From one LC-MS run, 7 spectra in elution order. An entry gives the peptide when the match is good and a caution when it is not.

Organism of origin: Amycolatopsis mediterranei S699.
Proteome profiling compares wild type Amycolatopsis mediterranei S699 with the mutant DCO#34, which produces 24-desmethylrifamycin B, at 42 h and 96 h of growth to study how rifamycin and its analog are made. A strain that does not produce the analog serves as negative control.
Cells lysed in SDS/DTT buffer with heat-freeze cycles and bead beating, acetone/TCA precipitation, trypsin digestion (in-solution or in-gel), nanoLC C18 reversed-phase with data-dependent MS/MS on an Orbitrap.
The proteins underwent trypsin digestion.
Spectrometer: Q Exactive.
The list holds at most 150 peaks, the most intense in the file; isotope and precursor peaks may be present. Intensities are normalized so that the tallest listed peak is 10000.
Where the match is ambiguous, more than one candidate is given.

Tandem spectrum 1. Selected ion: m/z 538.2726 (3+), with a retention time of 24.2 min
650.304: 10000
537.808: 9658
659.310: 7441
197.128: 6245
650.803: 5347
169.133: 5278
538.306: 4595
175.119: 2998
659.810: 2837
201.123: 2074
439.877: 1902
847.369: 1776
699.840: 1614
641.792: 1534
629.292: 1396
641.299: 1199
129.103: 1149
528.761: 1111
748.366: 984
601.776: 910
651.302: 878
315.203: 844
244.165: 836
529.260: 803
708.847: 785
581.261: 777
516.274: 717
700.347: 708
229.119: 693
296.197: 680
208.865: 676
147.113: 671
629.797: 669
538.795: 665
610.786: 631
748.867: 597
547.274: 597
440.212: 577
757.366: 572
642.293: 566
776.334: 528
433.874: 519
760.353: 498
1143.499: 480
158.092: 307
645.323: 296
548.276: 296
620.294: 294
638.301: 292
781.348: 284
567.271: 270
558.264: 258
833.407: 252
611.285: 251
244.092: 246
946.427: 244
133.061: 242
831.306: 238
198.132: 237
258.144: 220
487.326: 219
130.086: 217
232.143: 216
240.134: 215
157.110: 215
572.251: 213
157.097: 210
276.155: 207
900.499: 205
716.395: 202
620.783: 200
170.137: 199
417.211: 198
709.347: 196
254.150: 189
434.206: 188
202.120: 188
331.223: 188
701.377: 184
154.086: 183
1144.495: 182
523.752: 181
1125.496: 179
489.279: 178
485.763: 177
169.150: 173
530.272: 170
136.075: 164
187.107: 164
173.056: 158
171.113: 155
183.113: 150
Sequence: VPVPSSGEEEDRRR
Confidence: confident, 99%
Chemical formula: C65H109N23O25
Precursor mass error: -0.3 ppm
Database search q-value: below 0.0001
Stretches of unproven order: G7-D11
Peak assignments: y1-H2O at 157.110, y1-NH3 at 158.092, a2 at 169.133, a2 M+1 at 170.137, y1 at 175.119, b2 at 197.128, b2 M+1 at 198.132, y3++ at 244.165, b3 at 296.197, y2 at 331.223, y11+++ at 439.877, y11+++ M+1 at 440.212, y3 at 487.326, y8++ at 523.752, y9-H2O++ at 558.264, y9++ at 567.271, y10-H2O++ at 601.776, y10++ at 610.786, y10++ M+1 at 611.285, b12++ at 641.792, b12++ M+1 at 642.293, y11-H2O++ at 650.304, y11-H2O++ M+1 at 650.803, y11-H2O++ M+2 at 651.302, y11++ at 659.310, y11++ M+1 at 659.810, y12-H2O++ at 699.840, y12-H2O++ M+1 at 700.347, y12++ at 708.847, y12++ M+1 at 709.347, y13-H2O++ at 748.366, y13-H2O++ M+1 at 748.867, y13++ at 757.366

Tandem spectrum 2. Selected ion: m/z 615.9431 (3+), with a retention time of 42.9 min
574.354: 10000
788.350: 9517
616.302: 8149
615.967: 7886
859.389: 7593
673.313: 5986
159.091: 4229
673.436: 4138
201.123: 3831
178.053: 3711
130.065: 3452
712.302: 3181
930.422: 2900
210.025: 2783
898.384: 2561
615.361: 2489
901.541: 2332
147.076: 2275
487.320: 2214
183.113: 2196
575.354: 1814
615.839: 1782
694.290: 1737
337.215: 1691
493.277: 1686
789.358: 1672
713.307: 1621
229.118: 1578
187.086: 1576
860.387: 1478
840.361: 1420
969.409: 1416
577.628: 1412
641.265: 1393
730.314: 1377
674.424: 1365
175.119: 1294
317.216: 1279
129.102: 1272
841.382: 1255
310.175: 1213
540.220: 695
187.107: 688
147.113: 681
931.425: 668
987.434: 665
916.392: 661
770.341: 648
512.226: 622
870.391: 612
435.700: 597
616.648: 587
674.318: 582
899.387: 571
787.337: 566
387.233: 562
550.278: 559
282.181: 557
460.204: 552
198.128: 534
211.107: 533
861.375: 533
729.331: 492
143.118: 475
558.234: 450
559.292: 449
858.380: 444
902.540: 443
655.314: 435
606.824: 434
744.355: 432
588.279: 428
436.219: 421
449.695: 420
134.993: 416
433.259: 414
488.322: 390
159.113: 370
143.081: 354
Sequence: EGSFHTAWAADGRPESGA
Confidence: probable, 90%
Chemical formula: C79H112N24O28
Precursor mass error: -0.2 ppm
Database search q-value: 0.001
Stretches of unproven order: E1-H5, T6-A7, D11-R13, P14-S16, G17-A18
Peak assignments: y2 at 147.076, imm W at 159.091, b8-H2O++ at 449.695, y5 at 460.204, b5-H2O at 540.220, b5 at 558.234, b6-H2O at 641.265, y7-H2O at 655.314, b7-H2O at 712.302, b7-H2O M+1 at 713.307, b7 at 730.314, y8-H2O at 770.341, y8 at 788.350, y8 M+1 at 789.358, y9-H2O at 841.382, y9 at 859.389, y9 M+1 at 860.387, b8-H2O at 898.384, b8-H2O M+1 at 899.387, b8 at 916.392, y10 at 930.422, y10 M+1 at 931.425, b9-H2O at 969.409, b9 at 987.434

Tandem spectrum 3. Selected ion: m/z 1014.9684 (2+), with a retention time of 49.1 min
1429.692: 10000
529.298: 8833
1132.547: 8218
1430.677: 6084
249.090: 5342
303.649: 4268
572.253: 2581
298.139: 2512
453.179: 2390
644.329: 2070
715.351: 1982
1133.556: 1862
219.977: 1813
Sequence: M[Oxidation]TFGFPAEPYEVDPDVAK
Confidence: probable, 90%
Chemical formula: C93H133N19O30S
Precursor mass error: +1.8 ppm
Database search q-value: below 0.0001
Stretches of unproven order: M1-T2, F3-G4, P6-E8, P9-V12, P14-K18
Peak assignments: b2 at 249.090, internal PAE at 298.139, b4 at 453.179, y5 at 529.298, y6 at 644.329, y13++ at 715.351, y10 at 1132.547, y10 M+1 at 1133.556, y13 at 1429.692

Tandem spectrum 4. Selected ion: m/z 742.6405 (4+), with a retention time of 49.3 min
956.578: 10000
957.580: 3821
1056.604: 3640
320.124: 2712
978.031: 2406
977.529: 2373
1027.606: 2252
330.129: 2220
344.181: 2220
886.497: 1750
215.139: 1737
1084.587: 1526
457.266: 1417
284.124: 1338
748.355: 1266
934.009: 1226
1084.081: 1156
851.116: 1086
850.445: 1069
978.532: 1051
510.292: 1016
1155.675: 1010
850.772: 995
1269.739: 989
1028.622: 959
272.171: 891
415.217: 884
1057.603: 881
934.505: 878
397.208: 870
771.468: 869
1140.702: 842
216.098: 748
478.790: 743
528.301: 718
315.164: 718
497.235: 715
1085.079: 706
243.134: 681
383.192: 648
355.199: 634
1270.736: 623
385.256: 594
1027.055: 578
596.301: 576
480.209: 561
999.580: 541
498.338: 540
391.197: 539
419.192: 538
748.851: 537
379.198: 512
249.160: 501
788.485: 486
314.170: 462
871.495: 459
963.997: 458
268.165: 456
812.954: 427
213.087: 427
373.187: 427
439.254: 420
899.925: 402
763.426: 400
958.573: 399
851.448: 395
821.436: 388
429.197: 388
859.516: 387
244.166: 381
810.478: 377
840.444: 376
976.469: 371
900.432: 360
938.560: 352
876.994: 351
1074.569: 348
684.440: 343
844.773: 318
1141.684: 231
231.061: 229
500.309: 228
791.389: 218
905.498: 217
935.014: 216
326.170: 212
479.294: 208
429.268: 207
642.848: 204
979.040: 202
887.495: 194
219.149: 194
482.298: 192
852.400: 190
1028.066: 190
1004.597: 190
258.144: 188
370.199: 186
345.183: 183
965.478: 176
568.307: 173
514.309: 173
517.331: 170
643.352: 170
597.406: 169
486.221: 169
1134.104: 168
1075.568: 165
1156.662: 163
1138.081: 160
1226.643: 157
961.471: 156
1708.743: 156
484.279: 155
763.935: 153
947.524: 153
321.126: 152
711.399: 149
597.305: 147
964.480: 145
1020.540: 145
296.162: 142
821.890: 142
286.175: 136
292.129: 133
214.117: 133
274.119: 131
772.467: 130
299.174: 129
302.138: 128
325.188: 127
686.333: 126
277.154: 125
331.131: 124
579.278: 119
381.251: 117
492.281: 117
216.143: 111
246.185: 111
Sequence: GDFVPDAVNVSGGGAVGEHVRPYLSLVQK
Confidence: probable, 90%
Chemical formula: C132H207N37O41
Precursor mass error: +2.7 ppm
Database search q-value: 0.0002
Stretches of unproven order: G1-F3, D6-V8, G14-A15, G17-S25, L26-K29
Peak assignments: y4++ at 244.166, y2-NH3 at 258.144, a3 at 292.129, b3 at 320.124, b3 M+1 at 321.126, a4 at 391.197, b4 at 419.192, y13++ at 763.426, y13++ M+1 at 763.935, y14++ at 812.954, y25+++ at 850.445, y25+++ M+1 at 850.772, y16++ at 876.994, y17++ at 905.498, y18++ at 934.009, y18++ M+1 at 934.505, y18++ M+2 at 935.014, y19++ at 977.529, y19++ M+1 at 978.031, y19++ M+2 at 978.532, y19++ M+3 at 979.040, y20++ at 1027.055, y21++ at 1084.081, y21++ M+1 at 1084.587, y21++ M+2 at 1085.079, y24++ at 1226.643
Apparently also in the isolation window: TIELAPAGTLTGLVK/2 at m/z 742.44, with b2 at 215.139, b3 at 344.181, b4 at 457.266, y5 at 517.331, b5 at 528.301, y8 at 788.485, y9 at 859.516, y10 at 956.578, y11 at 1027.606, y12 at 1140.702, y13 at 1269.739

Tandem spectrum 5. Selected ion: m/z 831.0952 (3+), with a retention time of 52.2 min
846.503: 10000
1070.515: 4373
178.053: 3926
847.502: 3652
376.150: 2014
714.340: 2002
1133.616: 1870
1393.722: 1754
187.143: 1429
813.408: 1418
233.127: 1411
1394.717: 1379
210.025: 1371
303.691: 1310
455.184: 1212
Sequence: QTNGALEVVGEPYDTAPYGIVLGK
Confidence: possible, 60%
Peak assignments: internal PYD at 376.150, b5-NH3 at 455.184, b7 at 714.340, b8 at 813.408, y8 at 846.503, y8 M+1 at 847.502, y11 at 1133.616, y13 at 1393.722, y13 M+1 at 1394.717

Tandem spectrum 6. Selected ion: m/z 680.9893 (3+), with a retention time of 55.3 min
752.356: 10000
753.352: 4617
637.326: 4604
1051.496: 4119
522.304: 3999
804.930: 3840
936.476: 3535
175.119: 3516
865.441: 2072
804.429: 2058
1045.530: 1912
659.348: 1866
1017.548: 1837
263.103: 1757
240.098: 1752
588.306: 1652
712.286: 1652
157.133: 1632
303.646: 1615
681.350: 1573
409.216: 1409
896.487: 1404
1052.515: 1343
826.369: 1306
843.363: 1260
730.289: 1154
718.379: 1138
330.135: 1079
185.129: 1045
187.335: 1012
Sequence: ESEQQQIFDALDDIYAR
Confidence: confident, 99%
Chemical formula: C88H133N23O33
Precursor mass error: +1.2 ppm
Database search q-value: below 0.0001
Stretches of unproven order: E1-Q6, I7-F8, Y15-A16
Peak assignments: internal AL-CO at 157.133, y1 at 175.119, internal AL at 185.129, internal FD at 263.103, y3 at 409.216, y4 at 522.304, y5 at 637.326, b6-H2O at 712.286, b6 at 730.289, y6 at 752.356, b7-NH3 at 826.369, y7 at 865.441, y8 at 936.476, y9 at 1051.496

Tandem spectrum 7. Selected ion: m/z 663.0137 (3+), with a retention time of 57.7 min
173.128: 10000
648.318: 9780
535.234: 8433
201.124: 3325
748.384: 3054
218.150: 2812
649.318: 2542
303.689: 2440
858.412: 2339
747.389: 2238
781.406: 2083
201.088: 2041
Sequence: SLLEADLGLAEQVISDDAK
Confidence: probable, 90%
Chemical formula: C85H143N21O33
Precursor mass error: +1.8 ppm
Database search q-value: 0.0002
Stretches of unproven order: S1-L2, L3-Q12, S15-D17, A18-K19
Peak assignments: a2 at 173.128, internal EA at 201.088, b2 at 201.124, y2 at 218.150, y5 at 535.234, y6 at 648.318, y6 M+1 at 649.318, y7 at 747.389, b8-H2O at 781.406, y8-NH3 at 858.412